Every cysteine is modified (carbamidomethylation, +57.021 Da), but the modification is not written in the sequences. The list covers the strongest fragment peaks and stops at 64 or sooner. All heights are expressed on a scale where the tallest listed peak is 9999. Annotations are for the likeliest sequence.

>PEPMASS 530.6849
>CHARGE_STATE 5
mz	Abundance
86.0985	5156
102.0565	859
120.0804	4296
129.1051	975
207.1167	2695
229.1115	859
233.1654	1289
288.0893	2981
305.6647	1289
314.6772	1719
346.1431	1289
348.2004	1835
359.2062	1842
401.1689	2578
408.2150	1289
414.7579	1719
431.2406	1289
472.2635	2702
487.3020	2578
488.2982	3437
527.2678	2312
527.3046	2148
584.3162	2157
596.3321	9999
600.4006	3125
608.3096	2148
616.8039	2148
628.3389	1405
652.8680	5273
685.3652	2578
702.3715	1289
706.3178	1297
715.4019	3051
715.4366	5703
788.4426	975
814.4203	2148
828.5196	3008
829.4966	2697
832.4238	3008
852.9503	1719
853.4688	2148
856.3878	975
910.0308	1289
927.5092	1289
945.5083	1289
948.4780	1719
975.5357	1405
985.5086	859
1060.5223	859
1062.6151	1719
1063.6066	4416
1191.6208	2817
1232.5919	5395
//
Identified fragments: immonium L/I (86.0985); immonium E (102.0565); immonium F (120.0804); b6-H2O++ (305.6647); b6++ (314.6772); IDGD internal (401.1689); y7++ (414.7579); y4 (487.3020); y8++ (488.2982); parent-NH3^5 (527.2678); y10++ (596.3321); b12++ (616.8039); b6 (628.3389); y11++ (652.8680); b7 (685.3652); y6 (715.4019); b8-H2O (814.4203); b8 (832.4238); y15++ (852.9503); b9-H2O (927.5092); b9 (945.5083); b10 (1060.5223); y9 (1062.6151); y10 (1191.6208); b12 (1232.5919)
Top candidate: KTEPATGFIDGDLIESFLDISRPK
Reliability: confident
Lower-ranked matches: none found
Modified residues: none | Elemental formula: C119H189N29O39 | Bonds covered: 13 of 23 | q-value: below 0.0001 | From protein: DNA damage-binding protein 1 (DDB1, Q16531) | Precursor neutral mass: 2648.388 Da | Order not shown by the fragments: K1-T6, G11-D12, D19-I20, S21-K24

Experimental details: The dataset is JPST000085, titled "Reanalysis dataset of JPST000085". The specimen is from Homo sapiens. Deep single-shot proteome profiling of a human induced pluripotent stem cell line using a two-meter monolithic silica C18 capillary column without prefractionation. There are no experimental groups; runs appear to be repeated analyses of three samples. Experimental condition: strain: 585A1 induced pluripotent stem cell line; material: cells. Digestion was done with trypsin. The instrument was TripleTOF 5600.